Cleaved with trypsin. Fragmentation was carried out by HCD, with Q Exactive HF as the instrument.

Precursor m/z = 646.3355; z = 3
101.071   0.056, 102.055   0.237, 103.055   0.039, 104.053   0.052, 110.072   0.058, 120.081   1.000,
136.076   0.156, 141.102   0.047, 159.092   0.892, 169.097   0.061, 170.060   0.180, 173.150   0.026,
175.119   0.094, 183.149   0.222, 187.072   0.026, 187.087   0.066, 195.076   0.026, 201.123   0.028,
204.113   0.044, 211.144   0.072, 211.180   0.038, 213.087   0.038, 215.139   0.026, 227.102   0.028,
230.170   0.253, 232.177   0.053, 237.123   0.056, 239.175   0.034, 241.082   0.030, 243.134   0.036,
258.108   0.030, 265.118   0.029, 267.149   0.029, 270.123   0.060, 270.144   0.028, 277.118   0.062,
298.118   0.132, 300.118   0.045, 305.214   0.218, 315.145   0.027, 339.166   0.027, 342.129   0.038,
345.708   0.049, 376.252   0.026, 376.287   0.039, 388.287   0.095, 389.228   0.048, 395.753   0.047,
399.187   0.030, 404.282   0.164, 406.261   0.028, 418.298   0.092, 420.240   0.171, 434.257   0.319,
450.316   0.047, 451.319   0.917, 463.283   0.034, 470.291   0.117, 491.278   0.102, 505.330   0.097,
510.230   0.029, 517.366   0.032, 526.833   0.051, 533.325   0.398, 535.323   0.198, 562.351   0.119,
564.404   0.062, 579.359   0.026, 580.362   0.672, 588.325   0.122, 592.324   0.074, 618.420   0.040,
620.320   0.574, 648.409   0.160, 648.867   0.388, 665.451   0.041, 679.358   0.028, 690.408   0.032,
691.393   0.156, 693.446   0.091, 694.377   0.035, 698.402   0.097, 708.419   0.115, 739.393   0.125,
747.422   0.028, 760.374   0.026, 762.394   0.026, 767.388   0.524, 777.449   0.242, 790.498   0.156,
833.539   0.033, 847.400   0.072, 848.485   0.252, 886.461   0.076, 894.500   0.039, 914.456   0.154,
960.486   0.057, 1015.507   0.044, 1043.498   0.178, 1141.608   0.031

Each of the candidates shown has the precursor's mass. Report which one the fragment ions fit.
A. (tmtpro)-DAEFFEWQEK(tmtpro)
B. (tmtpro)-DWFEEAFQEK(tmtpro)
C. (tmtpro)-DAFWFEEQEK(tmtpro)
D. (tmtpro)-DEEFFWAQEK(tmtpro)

Option A, (tmtpro)-DAEFFEWQEK(tmtpro).

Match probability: 0.99
Peaks accounted for: immonium F (120.08) | y1 (451.32) | immonium W (159.09) | y2 (580.36) | b3 (620.32) | b4 (767.39) | immonium E (102.06) | tag ion (305.21) | b6 (1043.50) | b1 (420.24) | y3-NH3 (691.39) | b5 (914.46) | a4 (739.39) | y2-H2O (562.35) | y3 (708.42) | b2 (491.28) | a5 (886.46) | a3 (592.32) | int EF (277.12) | immonium Q (101.07) | y3-H2O^2 (345.71) | a6 (1015.51) | y4 (894.50) | a2 (463.28) | y3-H2O (690.41) | int QE (258.11) | int WQ (315.15)